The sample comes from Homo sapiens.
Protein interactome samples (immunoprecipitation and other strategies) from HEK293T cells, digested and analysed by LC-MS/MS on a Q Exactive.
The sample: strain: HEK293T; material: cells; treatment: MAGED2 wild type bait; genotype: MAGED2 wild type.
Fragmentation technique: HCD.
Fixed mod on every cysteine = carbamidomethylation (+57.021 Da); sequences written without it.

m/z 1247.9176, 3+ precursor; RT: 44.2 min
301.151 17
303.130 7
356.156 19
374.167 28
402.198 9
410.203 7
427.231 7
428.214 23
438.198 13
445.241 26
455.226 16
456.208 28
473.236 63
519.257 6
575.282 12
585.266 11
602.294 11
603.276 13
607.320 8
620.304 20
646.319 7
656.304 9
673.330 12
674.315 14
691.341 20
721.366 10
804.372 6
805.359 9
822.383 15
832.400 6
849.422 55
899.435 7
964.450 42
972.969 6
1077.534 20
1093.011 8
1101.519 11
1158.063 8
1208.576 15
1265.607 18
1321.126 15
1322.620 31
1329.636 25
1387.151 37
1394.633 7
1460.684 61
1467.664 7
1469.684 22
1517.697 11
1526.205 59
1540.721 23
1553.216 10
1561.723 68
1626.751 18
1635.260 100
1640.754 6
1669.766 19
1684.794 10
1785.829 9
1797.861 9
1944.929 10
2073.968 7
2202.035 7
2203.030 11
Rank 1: ATSNVFAMFDQSQIQEFKEAFNMIDQNRDGFI
Assignment confidence: 99%
Elemental formula: C165H245N43O53S2; Backbone bonds with an ion: 23 of 31; Observed mass: 3740.731 Da
Peak assignments: 607.320 = y5; 721.366 = y6; 849.422 = y7; 964.450 = y8; 1077.534 = y9; 1208.576 = y10; 1322.620 = y11; 1469.684 = y12; 1669.766 = y14; 1797.861 = y15; 899.435 = y15^2; 1944.929 = y16; 972.969 = y16^2; 2073.968 = y17; 1158.063 = y19^2; 1265.607 = y21^2; 1329.636 = y22^2; 1387.151 = y23^2; 1460.684 = y24^2; 1526.205 = y25^2; 1561.723 = y26^2; 1635.260 = y27^2; 1684.794 = y28^2; 374.167 = b4; 473.236 = b5; 620.304 = b6; 691.341 = b7; 822.383 = b8; 1540.721 = b14; 2202.035 = b19; 1101.519 = b19^2; 832.400 = y7-17; 1321.126 = y22-17^2; 1517.697 = y25-17^2; 1553.216 = y26-17^2; 1626.751 = y27-17^2; 356.156 = b4-18; 455.226 = b5-18; 456.208 = b5-17; 602.294 = b6-18; 603.276 = b6-17; 673.330 = b7-18; 674.315 = b7-17; 804.372 = b8-18; 805.359 = b8-17; 1093.011 = b19-17^2; 445.241 = a5; 301.151 = internal SNV; 303.130 = internal TSN; 402.198 = internal TSNV; 2203.030 = b19 M+1